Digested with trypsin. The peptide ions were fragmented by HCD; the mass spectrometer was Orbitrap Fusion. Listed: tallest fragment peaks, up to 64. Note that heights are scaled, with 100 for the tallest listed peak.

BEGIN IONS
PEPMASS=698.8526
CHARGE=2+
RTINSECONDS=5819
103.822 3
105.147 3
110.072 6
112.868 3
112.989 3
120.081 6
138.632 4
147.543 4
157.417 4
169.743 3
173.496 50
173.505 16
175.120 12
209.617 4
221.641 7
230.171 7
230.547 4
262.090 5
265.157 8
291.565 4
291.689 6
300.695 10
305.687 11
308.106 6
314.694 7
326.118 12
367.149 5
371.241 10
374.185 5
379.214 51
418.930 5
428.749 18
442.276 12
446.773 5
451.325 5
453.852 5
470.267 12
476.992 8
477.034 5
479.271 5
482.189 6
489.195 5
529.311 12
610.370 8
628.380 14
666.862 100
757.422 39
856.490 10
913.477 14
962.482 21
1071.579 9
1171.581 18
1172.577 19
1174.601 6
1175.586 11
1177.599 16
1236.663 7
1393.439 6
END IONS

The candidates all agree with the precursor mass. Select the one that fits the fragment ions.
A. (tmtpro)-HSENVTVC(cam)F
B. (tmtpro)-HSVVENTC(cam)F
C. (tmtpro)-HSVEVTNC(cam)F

Chosen: C ((tmtpro)-HSVEVTNC(cam)F).

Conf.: 90%
Fragment matches: {"imm. H": 110.072, "imm. F": 120.081, "y2-18": 308.106, "y2": 326.118, "b4^2": 379.214, "b5^2": 428.749, "b1": 442.276, "b6-18^2": 470.267, "b6^2": 479.271, "b2": 529.311, "b3-18": 610.370, "b3": 628.380, "b4": 757.422, "b5": 856.490, "b7": 1071.579}